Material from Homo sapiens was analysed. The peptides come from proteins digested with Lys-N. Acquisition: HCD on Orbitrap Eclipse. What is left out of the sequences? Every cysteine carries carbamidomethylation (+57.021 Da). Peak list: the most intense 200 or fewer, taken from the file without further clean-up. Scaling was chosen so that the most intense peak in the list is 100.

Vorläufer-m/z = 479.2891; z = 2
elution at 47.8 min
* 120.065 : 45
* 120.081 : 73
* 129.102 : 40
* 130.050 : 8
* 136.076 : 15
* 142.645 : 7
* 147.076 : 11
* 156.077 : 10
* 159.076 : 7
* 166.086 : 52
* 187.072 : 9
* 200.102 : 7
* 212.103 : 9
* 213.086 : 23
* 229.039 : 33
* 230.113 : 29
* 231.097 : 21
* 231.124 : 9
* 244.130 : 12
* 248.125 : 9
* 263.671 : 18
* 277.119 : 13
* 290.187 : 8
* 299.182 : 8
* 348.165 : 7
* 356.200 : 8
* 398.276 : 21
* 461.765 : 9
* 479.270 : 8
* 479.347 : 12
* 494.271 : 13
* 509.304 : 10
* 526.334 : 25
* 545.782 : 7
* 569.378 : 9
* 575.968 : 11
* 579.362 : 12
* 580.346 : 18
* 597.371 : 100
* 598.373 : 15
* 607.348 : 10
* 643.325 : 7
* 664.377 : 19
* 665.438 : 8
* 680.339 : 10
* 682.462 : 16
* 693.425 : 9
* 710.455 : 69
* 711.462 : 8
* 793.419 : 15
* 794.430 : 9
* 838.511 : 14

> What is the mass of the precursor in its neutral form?
956.564 Da, i.e. (m/z − 1.00728) × 2.

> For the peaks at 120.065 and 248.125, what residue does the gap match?
Here the gap is 128.060, a match for glutamine (Q) with its residue mass of 128.059.

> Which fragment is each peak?
120.065,y1
200.102,int. QA
230.113,y2-H2O
231.097,y2-NH3
248.125,y2
263.671,b5^2+
290.187,b6-H2O^2+
398.276,b4
509.304,b5-NH3
526.334,b5
569.378,a6
579.362,b6-H2O
580.346,b6-NH3
597.371,b6
598.373,b6 isotope
682.462,a7
693.425,b7-NH3
710.455,b7
711.462,b7 isotope
838.511,b8

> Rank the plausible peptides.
{"KGLVQALQT": "99%"}

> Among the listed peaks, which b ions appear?
b4, b5, b6, b7 and b8.

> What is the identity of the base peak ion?
Ion: b6. m/z: 597.371. Corresponds to the first 6 residues (KGLVQA), charge 1+.

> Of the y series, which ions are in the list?
y1 and y2.